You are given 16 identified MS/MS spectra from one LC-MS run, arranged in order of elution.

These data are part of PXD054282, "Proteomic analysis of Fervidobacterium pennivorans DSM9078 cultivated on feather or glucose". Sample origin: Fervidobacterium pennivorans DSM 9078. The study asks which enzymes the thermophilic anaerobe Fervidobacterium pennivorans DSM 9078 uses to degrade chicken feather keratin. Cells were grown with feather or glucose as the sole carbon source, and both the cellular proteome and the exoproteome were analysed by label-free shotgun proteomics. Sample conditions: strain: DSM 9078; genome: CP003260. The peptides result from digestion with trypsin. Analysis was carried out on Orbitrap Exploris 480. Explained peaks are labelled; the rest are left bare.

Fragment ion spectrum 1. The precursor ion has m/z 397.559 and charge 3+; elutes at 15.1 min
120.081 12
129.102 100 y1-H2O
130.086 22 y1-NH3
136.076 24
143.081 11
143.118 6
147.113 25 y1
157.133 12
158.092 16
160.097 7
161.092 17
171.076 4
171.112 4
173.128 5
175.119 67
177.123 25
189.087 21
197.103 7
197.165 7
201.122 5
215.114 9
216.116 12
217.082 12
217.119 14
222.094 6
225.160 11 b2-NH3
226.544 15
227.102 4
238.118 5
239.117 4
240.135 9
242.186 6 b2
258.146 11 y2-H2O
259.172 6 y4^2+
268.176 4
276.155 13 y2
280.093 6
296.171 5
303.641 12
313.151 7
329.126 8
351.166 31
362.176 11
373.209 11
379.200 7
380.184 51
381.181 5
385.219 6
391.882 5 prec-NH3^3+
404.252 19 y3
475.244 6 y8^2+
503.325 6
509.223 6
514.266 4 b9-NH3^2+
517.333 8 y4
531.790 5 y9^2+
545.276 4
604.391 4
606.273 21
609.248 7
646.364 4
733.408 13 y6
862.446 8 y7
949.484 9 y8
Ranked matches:
1) KLSESEIKEK - secure, 99%

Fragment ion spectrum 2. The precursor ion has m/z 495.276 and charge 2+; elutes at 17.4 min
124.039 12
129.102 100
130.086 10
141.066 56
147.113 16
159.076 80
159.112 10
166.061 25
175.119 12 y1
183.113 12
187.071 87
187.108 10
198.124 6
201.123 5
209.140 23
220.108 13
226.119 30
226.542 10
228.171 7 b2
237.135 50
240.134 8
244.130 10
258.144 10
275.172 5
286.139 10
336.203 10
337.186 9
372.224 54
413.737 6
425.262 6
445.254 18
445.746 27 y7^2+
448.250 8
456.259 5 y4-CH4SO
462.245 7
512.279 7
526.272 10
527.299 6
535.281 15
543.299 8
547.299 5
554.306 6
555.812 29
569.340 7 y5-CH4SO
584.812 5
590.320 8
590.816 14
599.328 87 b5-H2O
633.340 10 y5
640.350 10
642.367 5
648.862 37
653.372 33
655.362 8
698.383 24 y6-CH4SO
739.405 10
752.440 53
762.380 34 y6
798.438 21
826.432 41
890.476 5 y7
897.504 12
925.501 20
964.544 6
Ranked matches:
1) VKELM(ox)TPR - probable, 90%
Another precursor seems to contribute: VHVVEHLR [z=2] - b2 237.135, b3 336.203, y3 425.262, y4 554.306, y5 653.372, y6 752.440

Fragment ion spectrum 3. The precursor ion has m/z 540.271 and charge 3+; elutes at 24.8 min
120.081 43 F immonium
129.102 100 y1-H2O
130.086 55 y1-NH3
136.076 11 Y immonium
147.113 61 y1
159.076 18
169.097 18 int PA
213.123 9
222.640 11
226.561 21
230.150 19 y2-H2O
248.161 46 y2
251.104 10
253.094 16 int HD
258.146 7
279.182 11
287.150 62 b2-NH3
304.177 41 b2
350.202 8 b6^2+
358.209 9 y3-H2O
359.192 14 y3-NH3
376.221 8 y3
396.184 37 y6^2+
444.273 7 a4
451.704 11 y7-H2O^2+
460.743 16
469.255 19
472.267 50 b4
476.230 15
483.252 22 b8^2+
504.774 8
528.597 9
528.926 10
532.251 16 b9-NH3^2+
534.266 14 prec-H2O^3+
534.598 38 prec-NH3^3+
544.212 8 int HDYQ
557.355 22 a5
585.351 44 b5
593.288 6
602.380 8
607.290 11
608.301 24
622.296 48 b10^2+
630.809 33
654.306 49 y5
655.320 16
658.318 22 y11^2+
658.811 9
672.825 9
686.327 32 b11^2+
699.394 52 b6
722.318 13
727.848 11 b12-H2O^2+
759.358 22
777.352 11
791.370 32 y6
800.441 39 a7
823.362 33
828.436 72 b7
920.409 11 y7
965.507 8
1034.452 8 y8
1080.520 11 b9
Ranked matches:
1) FRPAINEHDYQTK - secure, 99%

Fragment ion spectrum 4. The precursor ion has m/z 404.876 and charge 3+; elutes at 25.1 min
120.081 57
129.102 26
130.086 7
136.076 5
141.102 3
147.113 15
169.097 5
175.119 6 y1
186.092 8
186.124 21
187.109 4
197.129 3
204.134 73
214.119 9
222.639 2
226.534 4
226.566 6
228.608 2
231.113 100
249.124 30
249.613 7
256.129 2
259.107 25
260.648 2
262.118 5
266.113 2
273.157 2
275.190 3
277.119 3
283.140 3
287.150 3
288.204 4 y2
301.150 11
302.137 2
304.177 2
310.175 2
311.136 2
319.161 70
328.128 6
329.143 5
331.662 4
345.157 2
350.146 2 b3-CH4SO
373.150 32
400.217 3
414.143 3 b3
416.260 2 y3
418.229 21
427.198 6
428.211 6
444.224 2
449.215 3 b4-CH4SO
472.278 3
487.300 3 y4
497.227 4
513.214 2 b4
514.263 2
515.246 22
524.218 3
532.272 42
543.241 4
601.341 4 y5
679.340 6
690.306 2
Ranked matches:
1) M(ox)EHVVNAQLR - probable, 90%
Another precursor seems to contribute: EFNVDGK [z=2] - y1 147.113, y2 204.134, b2 277.119, y3 319.161, y4 418.229, y5 532.272, y6 679.340

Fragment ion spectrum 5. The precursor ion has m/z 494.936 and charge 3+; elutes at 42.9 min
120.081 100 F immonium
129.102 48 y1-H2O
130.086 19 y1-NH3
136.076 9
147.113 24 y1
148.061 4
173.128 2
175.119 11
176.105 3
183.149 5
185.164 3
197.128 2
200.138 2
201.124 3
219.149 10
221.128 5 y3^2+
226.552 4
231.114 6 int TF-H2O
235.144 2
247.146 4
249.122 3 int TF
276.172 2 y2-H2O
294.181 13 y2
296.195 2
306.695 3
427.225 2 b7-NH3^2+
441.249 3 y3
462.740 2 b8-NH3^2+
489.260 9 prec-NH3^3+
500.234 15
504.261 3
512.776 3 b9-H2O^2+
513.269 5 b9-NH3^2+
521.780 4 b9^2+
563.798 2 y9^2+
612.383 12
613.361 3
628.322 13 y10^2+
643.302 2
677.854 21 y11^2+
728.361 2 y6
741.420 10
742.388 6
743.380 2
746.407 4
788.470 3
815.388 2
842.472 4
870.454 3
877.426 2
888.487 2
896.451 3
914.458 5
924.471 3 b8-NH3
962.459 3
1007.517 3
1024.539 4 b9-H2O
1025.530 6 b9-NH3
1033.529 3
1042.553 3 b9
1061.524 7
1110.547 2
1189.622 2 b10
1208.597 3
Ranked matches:
1) KVERLEDATFFK - secure, 99%

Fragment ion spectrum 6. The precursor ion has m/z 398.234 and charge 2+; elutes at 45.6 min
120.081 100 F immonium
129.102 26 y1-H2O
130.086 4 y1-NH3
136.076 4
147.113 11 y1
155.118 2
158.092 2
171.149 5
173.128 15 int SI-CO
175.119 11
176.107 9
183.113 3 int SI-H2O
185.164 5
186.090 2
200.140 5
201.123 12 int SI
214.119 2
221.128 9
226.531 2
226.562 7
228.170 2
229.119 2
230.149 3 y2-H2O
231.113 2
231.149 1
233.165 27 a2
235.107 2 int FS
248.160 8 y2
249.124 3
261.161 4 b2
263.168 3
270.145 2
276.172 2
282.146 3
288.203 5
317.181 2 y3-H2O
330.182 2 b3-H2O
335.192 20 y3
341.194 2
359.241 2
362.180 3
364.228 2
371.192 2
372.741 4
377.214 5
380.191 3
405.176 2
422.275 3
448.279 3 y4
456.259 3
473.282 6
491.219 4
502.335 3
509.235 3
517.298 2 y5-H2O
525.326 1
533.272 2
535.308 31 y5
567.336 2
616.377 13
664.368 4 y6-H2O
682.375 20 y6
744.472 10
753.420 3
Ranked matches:
1) LFSISTK - secure, 99%
Another precursor seems to contribute: ELHELVNAIR [z=3] - y1 175.119, y2 288.203, y3 359.241, b3 380.191, y4 473.282, b4 509.235

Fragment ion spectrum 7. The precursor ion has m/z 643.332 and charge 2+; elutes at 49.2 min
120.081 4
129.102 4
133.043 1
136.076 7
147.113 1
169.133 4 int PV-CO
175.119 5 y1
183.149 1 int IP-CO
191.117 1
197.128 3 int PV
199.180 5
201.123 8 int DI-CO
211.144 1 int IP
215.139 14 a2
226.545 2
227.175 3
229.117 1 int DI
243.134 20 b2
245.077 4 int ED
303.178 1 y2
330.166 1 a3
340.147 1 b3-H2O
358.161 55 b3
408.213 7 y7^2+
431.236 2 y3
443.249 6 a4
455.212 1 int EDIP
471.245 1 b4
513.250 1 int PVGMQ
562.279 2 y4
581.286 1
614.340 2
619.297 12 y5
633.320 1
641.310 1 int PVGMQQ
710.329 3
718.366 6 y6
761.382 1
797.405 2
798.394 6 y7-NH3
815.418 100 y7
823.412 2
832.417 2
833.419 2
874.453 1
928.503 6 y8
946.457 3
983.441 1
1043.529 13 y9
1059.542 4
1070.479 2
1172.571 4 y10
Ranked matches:
1) IEDIPVGMQQR - secure, 99%
Another precursor seems to contribute: IIINAQSEIER [z=2] - b2 227.175, y5 633.320, y6 761.382, y7 832.417, y8 946.457, y9 1059.542

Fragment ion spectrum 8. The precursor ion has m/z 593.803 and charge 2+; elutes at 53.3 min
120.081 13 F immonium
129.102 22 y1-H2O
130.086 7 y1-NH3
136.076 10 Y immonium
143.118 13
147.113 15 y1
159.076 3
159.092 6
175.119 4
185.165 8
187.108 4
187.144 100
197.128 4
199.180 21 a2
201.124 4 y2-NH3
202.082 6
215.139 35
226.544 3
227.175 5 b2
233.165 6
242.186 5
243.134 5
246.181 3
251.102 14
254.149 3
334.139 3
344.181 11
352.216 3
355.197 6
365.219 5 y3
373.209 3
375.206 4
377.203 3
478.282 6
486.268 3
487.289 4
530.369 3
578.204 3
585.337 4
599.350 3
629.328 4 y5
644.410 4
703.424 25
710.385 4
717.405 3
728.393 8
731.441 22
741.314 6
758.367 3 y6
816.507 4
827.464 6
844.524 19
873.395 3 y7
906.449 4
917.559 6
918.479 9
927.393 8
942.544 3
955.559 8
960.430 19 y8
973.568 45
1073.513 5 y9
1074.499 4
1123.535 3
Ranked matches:
1) ILSDETYFAK - secure, 99%

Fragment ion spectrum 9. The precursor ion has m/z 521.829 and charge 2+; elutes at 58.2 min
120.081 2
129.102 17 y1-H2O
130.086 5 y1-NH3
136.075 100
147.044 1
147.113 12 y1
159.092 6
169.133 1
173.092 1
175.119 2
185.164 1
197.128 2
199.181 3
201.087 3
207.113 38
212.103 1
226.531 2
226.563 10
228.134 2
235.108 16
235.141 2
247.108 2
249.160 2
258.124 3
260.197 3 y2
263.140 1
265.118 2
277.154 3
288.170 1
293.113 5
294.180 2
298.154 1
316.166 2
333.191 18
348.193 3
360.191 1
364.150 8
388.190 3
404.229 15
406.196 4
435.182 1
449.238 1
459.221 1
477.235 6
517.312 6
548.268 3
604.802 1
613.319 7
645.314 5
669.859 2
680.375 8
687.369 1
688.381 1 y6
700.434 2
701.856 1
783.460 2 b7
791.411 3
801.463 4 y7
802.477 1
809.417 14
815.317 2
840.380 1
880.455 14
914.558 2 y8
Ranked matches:
1) KLLDALEIK - probable, 85%
2) LKLTPETLK - outside chance, 5%
More than one peptide fits the precursor and some of the fragments.
Another precursor seems to contribute: YAEYIAWK [z=2] - b2 235.108, y2 333.191, b3 364.150, y3 404.229, y4 517.312, y5 680.375, y6 809.417, y7 880.455

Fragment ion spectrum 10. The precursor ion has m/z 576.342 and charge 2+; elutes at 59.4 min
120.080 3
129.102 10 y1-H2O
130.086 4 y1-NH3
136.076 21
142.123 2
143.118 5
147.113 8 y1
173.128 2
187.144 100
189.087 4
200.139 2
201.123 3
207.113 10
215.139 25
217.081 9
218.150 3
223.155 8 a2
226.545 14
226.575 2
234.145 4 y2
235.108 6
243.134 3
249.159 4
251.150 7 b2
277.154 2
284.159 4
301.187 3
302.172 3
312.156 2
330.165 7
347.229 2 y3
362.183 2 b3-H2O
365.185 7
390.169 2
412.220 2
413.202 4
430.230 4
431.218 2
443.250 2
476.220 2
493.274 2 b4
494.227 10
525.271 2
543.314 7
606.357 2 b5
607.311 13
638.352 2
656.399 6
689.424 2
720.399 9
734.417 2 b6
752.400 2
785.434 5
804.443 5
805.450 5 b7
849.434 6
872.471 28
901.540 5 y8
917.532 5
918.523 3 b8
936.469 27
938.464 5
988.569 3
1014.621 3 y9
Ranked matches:
1) HLEILQALSK - probable, 90%
Another precursor seems to contribute: TLSEIIEM(ox)AK [z=2] - b2 215.139, y2 218.150, b3 302.172, y3 365.185, y4 494.227, y5 607.311, y6 720.399, y7 849.434, y8 936.469

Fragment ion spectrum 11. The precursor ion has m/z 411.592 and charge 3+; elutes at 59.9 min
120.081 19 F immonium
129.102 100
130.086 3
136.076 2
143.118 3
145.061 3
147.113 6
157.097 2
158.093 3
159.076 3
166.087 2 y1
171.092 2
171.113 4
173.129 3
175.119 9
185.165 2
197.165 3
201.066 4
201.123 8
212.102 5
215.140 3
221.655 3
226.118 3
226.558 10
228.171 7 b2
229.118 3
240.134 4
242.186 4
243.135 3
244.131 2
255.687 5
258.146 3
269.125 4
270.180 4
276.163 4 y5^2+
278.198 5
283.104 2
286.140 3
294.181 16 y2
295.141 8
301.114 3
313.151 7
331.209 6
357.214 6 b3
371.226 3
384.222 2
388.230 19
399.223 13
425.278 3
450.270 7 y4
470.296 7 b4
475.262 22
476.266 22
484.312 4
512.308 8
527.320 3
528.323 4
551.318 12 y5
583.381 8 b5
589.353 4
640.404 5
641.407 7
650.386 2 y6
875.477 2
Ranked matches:
1) VKEILVTGVKF - secure, 99%

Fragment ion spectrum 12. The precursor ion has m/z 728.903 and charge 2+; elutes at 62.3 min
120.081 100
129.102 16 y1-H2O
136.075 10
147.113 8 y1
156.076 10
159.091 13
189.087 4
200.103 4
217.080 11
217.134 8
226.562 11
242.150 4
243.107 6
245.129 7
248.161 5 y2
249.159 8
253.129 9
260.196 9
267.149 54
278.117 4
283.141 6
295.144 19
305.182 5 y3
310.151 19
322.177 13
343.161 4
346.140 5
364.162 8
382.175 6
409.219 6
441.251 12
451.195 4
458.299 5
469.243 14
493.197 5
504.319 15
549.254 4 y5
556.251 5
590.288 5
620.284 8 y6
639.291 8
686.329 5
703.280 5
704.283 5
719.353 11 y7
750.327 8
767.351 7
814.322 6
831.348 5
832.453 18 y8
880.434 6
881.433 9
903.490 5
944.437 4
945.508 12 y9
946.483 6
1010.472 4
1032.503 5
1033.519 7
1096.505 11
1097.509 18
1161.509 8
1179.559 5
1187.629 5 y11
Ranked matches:
1) LGVNQIIVAEDGTK - probable, 90%

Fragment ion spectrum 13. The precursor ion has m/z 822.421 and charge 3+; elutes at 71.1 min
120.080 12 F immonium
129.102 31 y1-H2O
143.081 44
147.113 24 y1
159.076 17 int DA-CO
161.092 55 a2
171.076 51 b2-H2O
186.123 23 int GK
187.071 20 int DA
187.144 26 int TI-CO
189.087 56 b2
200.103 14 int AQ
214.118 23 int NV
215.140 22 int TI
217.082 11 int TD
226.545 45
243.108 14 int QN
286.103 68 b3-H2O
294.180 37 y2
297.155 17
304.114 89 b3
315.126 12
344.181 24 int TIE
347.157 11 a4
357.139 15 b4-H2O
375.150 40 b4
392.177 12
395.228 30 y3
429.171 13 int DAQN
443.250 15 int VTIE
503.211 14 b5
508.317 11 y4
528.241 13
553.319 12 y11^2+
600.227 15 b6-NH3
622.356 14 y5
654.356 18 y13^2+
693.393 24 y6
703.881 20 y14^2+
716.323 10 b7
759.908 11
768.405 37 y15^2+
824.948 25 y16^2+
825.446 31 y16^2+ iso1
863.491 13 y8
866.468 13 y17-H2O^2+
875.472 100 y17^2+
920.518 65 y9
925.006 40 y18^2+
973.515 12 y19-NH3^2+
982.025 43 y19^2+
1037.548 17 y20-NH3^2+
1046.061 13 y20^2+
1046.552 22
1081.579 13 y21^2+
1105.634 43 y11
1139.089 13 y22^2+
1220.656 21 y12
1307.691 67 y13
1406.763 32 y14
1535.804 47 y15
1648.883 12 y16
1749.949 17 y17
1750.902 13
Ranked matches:
1) STDAQNVTIEVSDGKGGIANLTFK - secure, 99%

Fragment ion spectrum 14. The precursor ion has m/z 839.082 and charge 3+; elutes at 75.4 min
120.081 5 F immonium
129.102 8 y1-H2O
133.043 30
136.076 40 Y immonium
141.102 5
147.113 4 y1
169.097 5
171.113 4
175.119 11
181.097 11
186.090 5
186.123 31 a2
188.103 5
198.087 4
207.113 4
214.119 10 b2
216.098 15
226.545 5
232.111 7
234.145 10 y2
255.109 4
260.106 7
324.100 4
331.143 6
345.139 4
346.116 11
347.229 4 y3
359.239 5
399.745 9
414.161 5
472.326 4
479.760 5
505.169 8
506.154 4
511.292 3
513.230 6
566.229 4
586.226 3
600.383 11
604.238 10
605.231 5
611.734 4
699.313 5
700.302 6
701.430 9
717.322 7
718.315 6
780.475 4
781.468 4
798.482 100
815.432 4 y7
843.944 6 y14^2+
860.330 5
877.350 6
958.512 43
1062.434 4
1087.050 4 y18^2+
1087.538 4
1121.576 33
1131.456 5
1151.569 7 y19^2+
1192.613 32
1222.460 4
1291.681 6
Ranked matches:
1) NVEEDELPQREVYVSAFYISK - probable, 90%

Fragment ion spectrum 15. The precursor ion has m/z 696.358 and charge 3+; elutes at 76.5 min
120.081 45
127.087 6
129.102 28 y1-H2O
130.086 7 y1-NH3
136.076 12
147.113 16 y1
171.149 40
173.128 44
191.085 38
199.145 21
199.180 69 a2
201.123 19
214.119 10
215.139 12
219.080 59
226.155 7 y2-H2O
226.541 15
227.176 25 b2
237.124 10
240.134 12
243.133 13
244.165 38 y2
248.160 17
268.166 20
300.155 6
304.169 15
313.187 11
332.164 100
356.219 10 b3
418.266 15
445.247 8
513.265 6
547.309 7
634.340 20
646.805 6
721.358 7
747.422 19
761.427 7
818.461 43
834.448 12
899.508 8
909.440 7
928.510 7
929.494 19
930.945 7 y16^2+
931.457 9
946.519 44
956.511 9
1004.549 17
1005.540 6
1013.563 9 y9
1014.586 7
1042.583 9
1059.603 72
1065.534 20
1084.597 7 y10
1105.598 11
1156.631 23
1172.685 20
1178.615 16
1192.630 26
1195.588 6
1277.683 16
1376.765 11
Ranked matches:
1) LIELEEM(ox)EANGELDKLPK - probable, 90%
Another precursor seems to contribute: M(ox)AILQALSEGITK [z=2] - b2 219.080, y2 248.160, b3 332.164, y4 418.266, b4 445.247, y5 547.309, y6 634.340, y7 747.422, y8 818.461, y9 946.519, y10 1059.603, y11 1172.685

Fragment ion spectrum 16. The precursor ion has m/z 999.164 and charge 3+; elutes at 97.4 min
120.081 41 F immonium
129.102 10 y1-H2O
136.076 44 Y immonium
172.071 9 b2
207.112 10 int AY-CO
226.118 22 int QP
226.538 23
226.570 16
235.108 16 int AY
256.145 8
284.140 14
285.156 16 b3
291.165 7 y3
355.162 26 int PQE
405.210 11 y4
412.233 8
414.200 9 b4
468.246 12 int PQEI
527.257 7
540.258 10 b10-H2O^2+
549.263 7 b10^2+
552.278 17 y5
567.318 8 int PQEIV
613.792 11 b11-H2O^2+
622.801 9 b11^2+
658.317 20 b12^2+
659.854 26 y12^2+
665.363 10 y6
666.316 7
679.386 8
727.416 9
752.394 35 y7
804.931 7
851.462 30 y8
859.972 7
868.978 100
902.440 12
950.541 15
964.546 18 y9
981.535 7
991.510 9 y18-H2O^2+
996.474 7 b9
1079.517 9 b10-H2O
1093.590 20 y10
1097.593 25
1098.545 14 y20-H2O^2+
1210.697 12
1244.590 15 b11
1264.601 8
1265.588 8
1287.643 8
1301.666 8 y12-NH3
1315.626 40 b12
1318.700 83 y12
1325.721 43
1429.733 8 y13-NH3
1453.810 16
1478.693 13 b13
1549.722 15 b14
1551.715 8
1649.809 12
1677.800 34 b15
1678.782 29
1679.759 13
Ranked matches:
1) NGLEPDRDVTFAYAQPQEIVSLFNSGK - secure, 99%